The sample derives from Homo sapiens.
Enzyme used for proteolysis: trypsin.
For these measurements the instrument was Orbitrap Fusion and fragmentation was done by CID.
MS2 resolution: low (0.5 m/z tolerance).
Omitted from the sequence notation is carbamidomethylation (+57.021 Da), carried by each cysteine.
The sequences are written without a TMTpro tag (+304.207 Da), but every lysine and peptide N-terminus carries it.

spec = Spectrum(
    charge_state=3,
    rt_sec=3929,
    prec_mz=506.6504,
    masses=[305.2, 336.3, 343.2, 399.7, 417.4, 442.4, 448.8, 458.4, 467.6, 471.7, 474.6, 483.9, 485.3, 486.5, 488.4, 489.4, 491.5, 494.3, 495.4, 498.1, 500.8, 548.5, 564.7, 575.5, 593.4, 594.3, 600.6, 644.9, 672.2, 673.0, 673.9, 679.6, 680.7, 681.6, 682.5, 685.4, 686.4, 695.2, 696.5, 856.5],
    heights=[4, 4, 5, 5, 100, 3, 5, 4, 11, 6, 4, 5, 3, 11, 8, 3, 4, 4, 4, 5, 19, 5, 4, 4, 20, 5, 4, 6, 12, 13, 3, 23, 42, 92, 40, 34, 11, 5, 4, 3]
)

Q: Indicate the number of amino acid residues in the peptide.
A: Peptide length = 7 residues.

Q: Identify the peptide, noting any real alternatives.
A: QHDLLKR
Confidence: strong

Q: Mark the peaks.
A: 399.7 = b4^2, 417.4 = y4^2, 500.8 = parent-H2O^3, 672.2 = b6^2, 685.4 = b3, 686.4 = b3 iso1

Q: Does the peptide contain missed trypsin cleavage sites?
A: 1 (after K6).

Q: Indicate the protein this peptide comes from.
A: Pericentriolar material 1 protein (PCM1, Q15154), residues 279 to 285.